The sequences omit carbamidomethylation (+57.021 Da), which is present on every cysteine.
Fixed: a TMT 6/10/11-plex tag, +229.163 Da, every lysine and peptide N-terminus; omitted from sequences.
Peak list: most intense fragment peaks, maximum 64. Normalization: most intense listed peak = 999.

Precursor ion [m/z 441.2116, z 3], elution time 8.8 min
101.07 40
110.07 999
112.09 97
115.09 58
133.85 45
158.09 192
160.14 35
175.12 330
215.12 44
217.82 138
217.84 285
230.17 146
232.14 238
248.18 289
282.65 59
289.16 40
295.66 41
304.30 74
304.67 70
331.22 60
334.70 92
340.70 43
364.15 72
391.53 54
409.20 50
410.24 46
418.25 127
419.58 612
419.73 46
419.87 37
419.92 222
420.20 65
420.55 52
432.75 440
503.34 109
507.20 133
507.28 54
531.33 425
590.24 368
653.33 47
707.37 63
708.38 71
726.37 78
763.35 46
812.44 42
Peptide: TSLHM[Oxidation]CDGR
How sure: 0.99
Next best: -
Mods: oxidation on M5 | Formula: C49[13C]4H89N16[15N]O18S2 | Calculated mass: 1320.6117 Da | Cleavages seen: 7 of 8 | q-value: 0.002 | Precursor neutral mass: 1320.613 Da | Order taken from the database: C6-D7
Interpreted peaks: 110.07: imm(H), 112.09: imm(R-NH3), 158.09: y1-NH3+, 175.12: y1+, 215.12: y2-NH3+, 230.17: tag ion, 232.14: y2+, 331.22: b1+, 334.70: b4++, 418.25: b2+, 503.34: a3+, 507.20: y4+, 531.33: b3+, 590.24: y5-CH4SO+

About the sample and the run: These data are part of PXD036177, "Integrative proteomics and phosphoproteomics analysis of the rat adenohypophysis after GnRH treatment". The sample was obtained from Rattus norvegicus. The study asks how gonadotropin-releasing hormone (GnRH) stimulation changes protein abundance and protein phosphorylation in the rat adenohypophysis, in relation to FSH synthesis and secretion. Male rats received a GnRH analog (gonadorelin) or served as negative controls, three pooled replicates per group. Samples were TMT-labelled, combined, fractionated by high-pH HPLC and analysed for the proteome and an IMAC-enriched phosphoproteome. Sample details: material: adenohypophysis; multiplexed conditions: negative control and GnRH (gonadorelin) treated. The enzyme used for digestion was trypsin. Instrument: Q Exactive HF, HCD.